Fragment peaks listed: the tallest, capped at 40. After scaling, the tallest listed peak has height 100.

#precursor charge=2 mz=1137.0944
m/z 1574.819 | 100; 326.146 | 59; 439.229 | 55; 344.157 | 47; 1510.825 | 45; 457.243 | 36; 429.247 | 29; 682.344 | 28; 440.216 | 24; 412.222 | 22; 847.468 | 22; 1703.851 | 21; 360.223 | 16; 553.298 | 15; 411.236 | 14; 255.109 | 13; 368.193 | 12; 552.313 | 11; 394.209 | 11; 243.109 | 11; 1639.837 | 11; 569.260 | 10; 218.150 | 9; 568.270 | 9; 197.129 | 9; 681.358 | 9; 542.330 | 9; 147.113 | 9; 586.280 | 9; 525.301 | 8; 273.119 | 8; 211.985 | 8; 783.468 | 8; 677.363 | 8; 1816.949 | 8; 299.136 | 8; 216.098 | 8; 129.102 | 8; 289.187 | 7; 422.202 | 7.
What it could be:
  AGNTIIEPTSGNTGIGLAM[Oxidation]VAAAK, probability 90%
Modifications: oxidation on M19 | Formula: C96H165N27O34S | Monoisotopic mass: 2272.1733 Da | Intensity explained: 82% | Bond coverage: 11 of 23 | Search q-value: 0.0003 | Source protein: Cysteine synthase (cysK, P37887) | Protein's organism: Bacillus subtilis | Measured neutral mass: 2272.174 Da
Ion assignments: y1 +K = 147.113; y2 +A = 218.150; y3 +A = 289.187; y4 +A = 360.223; y7 +AM[Oxidation]V = 677.363; y9 +GL = 847.468; y17 = 1574.819; y18 +E = 1703.851; y19 +I = 1816.949; b3 +AGN = 243.109; b4 +T = 344.157; b5 +I = 457.243; y1-H2O = 129.102; y6-CH4SO = 542.330; y9-CH4SO = 783.468; y17-CH4SO = 1510.825; b4-H2O = 326.146; b5-H2O = 439.229; b5-NH3 = 440.216; b6-H2O = 552.313; b6-NH3 = 553.298; b7-H2O = 681.358; b7-NH3 = 682.344; a5 = 429.247; internal-NT = 216.098; internal-GNT-H2O = 255.109; internal-GNT = 273.119

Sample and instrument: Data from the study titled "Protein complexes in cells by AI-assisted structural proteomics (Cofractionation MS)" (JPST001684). The biological material was derived from Bacillus subtilis subsp. subtilis str. 168. Sample details: strain: 168. Cleavage enzyme: trypsin. Source instrument: Q Exactive.